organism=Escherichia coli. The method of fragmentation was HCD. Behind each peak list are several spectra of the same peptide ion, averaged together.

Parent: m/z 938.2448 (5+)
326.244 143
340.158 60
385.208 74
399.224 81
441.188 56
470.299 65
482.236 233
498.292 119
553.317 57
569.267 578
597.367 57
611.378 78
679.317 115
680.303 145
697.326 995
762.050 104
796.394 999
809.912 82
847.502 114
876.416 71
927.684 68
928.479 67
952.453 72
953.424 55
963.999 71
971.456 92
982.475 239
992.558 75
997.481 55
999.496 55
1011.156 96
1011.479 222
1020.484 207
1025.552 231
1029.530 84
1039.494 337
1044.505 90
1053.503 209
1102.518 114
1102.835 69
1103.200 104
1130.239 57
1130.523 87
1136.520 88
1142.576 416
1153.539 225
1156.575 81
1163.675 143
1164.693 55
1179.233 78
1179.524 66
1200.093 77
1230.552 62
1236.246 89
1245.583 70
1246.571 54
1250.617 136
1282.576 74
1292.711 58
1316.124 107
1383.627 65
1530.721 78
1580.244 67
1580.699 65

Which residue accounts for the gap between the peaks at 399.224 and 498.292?
The step is 99.068; valine (V) has residue mass 99.068 and matches it.

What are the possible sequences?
{"LGLDVLVHGEAERNDM(ox)VEYFGEHLDGFVFTQNGWVQSYGSR": "99%"}

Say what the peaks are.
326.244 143 none
340.158 60 y6-H2O^2
385.208 74 int. GLDV
399.224 81 b4
441.188 56 none
470.299 65 a5
482.236 233 y4
498.292 119 b5
553.317 57 none
569.267 578 y5
597.367 57 none
611.378 78 b6
679.317 115 y6-H2O
680.303 145 y6-NH3
697.326 995 y6
762.050 104 none
796.394 999 y7
809.912 82 b15^2
847.502 114 b8
876.416 71 b23^3
927.684 68 none
928.479 67 none
952.453 72 b25^3
953.424 55 none
963.999 71 none
971.456 92 b26^3
982.475 239 y8
992.558 75 none
997.481 55 b18^2
999.496 55 none
1011.156 96 none
1011.479 222 none
1020.484 207 b27^3
1025.552 231 none
1029.530 84 none
1039.494 337 y9
1044.505 90 none
1053.503 209 b28^3
1102.518 114 b29^3
1102.835 69 b29^3+i
1103.200 104 none
1130.239 57 none
1130.523 87 none
1136.520 88 y10-NH3
1142.576 416 none
1153.539 225 y10
1156.575 81 none
1163.675 143 none
1164.693 55 none
1179.233 78 none
1179.524 66 none
1200.093 77 none
1230.552 62 none
1236.246 89 none
1245.583 70 b22^2
1246.571 54 none
1250.617 136 none
1282.576 74 none
1292.711 58 none
1316.124 107 none
1383.627 65 none
1530.721 78 none
1580.244 67 none
1580.699 65 none

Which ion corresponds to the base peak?
m/z 796.394 is labelled y7, which refers to the last 7 residues (VQSYGSR), charge 1+.

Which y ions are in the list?
y4, y5, y6, y7, y8, y9 and y10.

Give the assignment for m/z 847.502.
m/z 847.502 is b8: the first 8 residues (LGLDVLVH), charge 1+.